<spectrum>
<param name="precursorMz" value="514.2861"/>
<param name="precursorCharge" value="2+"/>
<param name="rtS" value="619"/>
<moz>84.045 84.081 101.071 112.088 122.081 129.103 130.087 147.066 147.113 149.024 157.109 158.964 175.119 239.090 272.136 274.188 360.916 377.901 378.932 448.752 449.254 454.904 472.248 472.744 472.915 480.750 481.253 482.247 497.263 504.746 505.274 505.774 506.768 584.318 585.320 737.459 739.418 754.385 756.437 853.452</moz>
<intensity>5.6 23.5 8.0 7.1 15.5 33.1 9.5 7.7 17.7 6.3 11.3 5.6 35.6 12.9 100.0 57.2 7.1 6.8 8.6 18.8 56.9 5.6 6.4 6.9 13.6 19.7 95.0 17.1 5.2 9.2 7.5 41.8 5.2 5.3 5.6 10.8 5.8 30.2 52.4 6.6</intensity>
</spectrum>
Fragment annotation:
m/z 175.119: y1
m/z 274.188: y2
m/z 756.437: y6
m/z 272.136: b2
m/z 754.385: b6
m/z 853.452: b7
m/z 157.109: y1-H2O
m/z 505.774: parent-NH3++
m/z 84.045: imm E-H2O
m/z 84.081: imm K-NH3
m/z 101.071: imm Q
m/z 112.088: imm R-NH3
Ranking:
  RN[Deamidated]QKPEVR (30%)
Observed mass: 1026.558 Da

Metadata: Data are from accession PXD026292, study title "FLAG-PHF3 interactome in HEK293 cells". The sample material stems from Homo sapiens. Sample conditions: strain: HEK293T; material: cells (anti-FLAG immunoprecipitate); time: 48 h after transfection. Proteolytic enzyme: trypsin. Spectra were acquired by HCD fragmentation; the instrument was Q Exactive.